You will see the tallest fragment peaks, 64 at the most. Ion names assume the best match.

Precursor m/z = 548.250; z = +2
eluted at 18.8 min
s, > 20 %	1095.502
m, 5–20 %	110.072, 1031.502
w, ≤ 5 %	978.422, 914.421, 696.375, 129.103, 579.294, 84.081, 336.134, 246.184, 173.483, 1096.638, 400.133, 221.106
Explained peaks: Imm-K-17 84.08 | Imm-H 110.07 | b2-64 221.11 | y2 246.18 | b3 400.13 | y6 696.38 | b8 978.42
Proposed peptide: HM(ox)DPESHKV (0.90)
PTMs: oxidation on M2
Molecular formula: C45H70N14O16S
Share of listed intensity explained: 15%
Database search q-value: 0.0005
Observed mass: 1094.485 Da

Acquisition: Source organism: Homo sapiens. The sample: run type: fraction series; strain: SK-N-MC expressing HLA-A*02:01; material: cells; health: Ewing sarcoma; treatment: untreated; extract: HLA class I peptides (bb7.2 immunoprecipitation); fraction: 9. No protease was used to prepare these peptides. What were the spectra measured on? Orbitrap Fusion.